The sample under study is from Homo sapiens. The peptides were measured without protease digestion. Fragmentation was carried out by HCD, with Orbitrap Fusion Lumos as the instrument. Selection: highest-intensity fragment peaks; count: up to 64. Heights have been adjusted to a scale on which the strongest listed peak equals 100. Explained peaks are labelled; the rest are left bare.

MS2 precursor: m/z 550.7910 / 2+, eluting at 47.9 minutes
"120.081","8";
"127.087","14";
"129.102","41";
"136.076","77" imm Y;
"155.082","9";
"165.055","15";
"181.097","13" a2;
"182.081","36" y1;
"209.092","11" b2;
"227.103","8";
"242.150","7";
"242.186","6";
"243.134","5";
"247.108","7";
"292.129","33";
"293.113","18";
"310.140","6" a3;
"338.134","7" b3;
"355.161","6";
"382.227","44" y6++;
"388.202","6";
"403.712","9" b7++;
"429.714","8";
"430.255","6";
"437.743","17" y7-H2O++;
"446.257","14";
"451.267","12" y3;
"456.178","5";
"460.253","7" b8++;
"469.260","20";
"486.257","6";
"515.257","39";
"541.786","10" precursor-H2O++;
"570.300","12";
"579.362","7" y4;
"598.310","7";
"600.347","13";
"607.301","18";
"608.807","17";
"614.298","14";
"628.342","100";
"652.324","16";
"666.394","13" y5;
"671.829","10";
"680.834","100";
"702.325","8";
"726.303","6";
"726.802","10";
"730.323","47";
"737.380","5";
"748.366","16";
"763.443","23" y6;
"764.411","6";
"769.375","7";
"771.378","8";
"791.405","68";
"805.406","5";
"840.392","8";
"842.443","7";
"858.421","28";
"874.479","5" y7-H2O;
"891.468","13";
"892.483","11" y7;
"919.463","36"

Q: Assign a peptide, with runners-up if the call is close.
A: [Gln->pyro-Glu]-QPEPSKRLY
P(correct): 99%
Other candidates: none

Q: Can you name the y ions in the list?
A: y1, y3, y4, y5, y6 and y7.

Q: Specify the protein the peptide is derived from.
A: Complement factor D (CFD, P00746), residues 87 to 95.